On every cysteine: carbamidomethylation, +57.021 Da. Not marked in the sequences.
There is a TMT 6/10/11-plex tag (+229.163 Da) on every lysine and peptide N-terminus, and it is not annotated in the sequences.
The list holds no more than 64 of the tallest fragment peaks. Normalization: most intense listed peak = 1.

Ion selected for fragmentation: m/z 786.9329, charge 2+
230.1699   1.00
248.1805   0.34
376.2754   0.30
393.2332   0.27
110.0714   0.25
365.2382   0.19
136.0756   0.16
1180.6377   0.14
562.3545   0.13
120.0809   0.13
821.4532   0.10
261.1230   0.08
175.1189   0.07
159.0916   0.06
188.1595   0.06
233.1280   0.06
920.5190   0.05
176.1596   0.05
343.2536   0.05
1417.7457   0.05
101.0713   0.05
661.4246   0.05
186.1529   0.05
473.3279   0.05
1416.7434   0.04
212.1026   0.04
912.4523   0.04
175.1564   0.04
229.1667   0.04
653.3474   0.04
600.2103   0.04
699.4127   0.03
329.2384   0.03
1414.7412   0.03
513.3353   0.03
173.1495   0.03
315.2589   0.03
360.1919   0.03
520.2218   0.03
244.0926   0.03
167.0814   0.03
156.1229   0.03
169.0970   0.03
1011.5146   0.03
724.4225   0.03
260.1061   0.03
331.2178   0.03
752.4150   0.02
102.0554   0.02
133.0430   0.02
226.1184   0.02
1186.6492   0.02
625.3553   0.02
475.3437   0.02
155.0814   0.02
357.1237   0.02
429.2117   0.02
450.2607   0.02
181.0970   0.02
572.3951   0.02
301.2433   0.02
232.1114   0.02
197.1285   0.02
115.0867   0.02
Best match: YPYVCVWK
Match probability: 0.99
Competing matches: -
Molecular formula: C71[13C]8H115N13[15N]2O16S | Calculated monoisotopic mass: 1571.8576 Da | Precursor mass error: -4.0 ppm | Species: Oreochromis niloticus
Peak labels: 133.0430 immonium C(cam) | 136.0756 immonium Y | 159.0916 immonium W | 230.1699 cleaved tag | 360.1919 internal-PYV | 365.2382 a1 | 376.2754 y1 | 393.2332 b1 | 520.2218 internal-PYVC | 562.3545 y2 | 625.3553 a3 | 653.3474 b3 | 661.4246 y3 | 724.4225 a4 | 752.4150 b4 | 821.4532 y4 | 912.4523 b5 | 920.5190 y5 | 1011.5146 b6 | 1180.6377 y7

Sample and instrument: Derived from Oreochromis niloticus niloticus. The sample: fraction: 10. Cleavage enzyme: trypsin. Which instrument and fragmentation? Q Exactive and HCD.